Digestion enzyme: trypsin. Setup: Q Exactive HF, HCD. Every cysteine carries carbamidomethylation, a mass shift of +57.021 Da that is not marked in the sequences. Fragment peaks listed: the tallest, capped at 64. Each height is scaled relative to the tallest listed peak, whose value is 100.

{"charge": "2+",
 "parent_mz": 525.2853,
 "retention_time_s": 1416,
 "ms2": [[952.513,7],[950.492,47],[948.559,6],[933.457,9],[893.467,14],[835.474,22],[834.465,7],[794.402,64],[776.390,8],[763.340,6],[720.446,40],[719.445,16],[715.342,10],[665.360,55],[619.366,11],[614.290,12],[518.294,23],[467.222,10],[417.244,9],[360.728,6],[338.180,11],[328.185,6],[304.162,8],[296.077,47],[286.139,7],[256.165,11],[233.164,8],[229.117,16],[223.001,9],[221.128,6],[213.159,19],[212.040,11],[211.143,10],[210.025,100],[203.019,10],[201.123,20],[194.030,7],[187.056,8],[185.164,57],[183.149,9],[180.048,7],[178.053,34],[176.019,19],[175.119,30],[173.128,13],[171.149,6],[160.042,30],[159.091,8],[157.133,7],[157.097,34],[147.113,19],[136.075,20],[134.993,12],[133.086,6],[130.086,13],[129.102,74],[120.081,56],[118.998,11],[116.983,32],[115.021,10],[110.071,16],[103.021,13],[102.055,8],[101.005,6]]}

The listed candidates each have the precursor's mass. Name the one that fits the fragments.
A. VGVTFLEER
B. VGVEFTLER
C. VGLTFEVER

B: VGVEFTLER. b and y ions matched to peaks: 7 for A, 10 for B and 6 for C.

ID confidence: 0.99
Ion assignments: [(129.102, "a2"), (794.402, "y6"), (120.081, "Imm-F"), (665.360, "y5"), (950.492, "y8"), (157.097, "b2"), (175.119, "y1"), (518.294, "y4"), (893.467, "y7"), (256.165, "b3"), (933.457, "y8-17"), (417.244, "y3"), (776.390, "y6-18"), (304.162, "y2"), (102.055, "Imm-E"), (286.139, "internal GVE")]